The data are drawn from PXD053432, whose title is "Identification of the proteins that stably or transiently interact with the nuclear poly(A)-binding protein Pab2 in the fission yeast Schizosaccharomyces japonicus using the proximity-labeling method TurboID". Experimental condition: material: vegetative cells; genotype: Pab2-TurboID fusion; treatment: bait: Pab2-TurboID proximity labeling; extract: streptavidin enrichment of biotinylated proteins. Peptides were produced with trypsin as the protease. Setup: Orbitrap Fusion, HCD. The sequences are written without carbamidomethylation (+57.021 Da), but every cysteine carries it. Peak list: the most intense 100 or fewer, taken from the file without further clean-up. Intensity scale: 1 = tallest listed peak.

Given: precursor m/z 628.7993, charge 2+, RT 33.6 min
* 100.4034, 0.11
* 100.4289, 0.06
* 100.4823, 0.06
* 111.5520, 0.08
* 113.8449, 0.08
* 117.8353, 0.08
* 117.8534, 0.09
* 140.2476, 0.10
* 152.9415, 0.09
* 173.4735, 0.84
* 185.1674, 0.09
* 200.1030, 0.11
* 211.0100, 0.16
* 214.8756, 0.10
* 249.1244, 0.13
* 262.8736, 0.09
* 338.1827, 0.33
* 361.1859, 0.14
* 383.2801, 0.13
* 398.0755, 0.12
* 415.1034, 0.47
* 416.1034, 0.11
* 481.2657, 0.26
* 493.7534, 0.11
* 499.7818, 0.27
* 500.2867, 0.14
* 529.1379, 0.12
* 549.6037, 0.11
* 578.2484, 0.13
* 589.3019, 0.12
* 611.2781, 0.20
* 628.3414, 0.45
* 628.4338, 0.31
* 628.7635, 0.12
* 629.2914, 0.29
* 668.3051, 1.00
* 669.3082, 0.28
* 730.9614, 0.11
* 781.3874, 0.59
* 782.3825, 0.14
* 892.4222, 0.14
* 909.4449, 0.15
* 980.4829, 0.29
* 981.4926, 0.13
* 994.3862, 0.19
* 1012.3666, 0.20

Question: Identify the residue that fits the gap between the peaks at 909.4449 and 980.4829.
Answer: Observed 71.0380, residue mass 71.0371, matched to alanine (A).

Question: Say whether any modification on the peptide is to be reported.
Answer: No reportable modification.

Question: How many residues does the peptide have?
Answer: Length: 11 residues.

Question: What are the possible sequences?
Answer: EFAQLGSADYR [99%]

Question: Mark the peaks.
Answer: 338.1827 (y2 +YR) | 611.2781 (y5 +SAD) | 668.3051 (y6 +G) | 781.3874 (y7 +L) | 909.4449 (y8 +Q) | 980.4829 (y9 +A) | 589.3019 (b5) | 892.4222 (y8-17) | 249.1244 (a2) | 669.3082 (y6 M+1) | 981.4926 (y9 M+1)

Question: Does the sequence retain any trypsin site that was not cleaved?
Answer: No site was missed.

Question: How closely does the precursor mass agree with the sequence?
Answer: Using the theoretical m/z of 628.7989, one obtains an error of +0.6 ppm.